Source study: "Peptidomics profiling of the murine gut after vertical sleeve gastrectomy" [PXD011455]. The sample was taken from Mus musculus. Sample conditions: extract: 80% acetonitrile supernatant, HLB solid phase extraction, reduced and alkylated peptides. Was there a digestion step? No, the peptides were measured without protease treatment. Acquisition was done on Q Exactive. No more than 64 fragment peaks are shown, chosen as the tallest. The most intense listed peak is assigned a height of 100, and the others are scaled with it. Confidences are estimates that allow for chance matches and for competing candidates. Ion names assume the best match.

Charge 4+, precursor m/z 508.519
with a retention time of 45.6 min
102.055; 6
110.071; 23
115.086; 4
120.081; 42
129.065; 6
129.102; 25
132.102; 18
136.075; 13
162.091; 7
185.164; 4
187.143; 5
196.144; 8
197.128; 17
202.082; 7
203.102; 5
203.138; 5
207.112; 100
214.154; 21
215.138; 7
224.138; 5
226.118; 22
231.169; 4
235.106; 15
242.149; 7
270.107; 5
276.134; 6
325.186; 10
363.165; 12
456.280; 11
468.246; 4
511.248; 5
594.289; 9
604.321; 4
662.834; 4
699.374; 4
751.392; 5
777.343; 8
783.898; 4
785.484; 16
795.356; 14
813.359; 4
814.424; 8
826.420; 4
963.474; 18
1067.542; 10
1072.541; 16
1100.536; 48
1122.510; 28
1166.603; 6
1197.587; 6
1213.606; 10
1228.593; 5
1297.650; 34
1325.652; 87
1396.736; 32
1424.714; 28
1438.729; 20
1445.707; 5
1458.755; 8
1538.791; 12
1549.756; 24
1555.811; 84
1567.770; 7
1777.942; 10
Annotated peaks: imm. E 102.055; imm. H 110.071; imm. F 120.081; y_1 132.102; a_2 207.112; y_2 231.169; b_2 235.106; internal PQV 325.186; b_3 363.165; y_4 456.280; b_12 1438.729; y_12 1458.755; y_13-NH3 1538.791; y_13 1555.811
Putative IDs: {"SFQLPAERFPQHHPQVI": "99%"}
Formula: C94H139N27O24
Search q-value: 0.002
Protein match: Nidogen-1 (Nid1, P10493)
Position in protein: 350-366
Residues whose order the peaks leave open: S1-F2, A6-H12, P14-Q15